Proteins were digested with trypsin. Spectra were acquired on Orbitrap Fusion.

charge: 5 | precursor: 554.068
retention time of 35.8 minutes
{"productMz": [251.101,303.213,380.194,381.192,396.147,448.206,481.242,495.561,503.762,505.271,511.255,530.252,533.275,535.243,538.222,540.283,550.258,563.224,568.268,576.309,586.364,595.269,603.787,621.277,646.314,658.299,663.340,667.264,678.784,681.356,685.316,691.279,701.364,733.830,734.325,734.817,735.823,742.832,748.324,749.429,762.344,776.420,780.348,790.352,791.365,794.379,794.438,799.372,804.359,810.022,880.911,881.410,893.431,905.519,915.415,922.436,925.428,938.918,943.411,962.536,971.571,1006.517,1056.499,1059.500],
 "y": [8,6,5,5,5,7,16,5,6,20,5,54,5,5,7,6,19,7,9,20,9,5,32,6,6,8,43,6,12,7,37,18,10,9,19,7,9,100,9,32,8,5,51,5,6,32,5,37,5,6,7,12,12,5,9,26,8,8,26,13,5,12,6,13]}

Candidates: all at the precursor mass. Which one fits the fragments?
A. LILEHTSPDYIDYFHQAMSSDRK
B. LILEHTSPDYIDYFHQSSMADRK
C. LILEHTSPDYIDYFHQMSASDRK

LILEHTSPDYIDYFHQMSASDRK (C). Compare the matched b and y ions: 16 for A, 15 for B and 18 for C.

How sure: high, 99%
Peak annotations:
ion	m/z
y12^2+	742.832
y9^2+	530.252
y6	663.340
y11^2+	685.316
y13^2+	799.372
y7	794.379
y10^2+	603.787
y8	922.436
y5	576.309
y4	505.271
internal LEHT	481.242
y9	1059.500
b9	1006.517
y14^2+ M+1	881.410
y12-H2O^2+	733.830
y16^3+	658.299
y14^2+	880.911
internal DYFH	563.224
y2	303.213
b9^2+	503.762
y6-NH3	646.314
b7-H2O	776.420
y10-NH3^2+	595.269
internal LEH	380.194
y12^3+	495.561
b7	794.438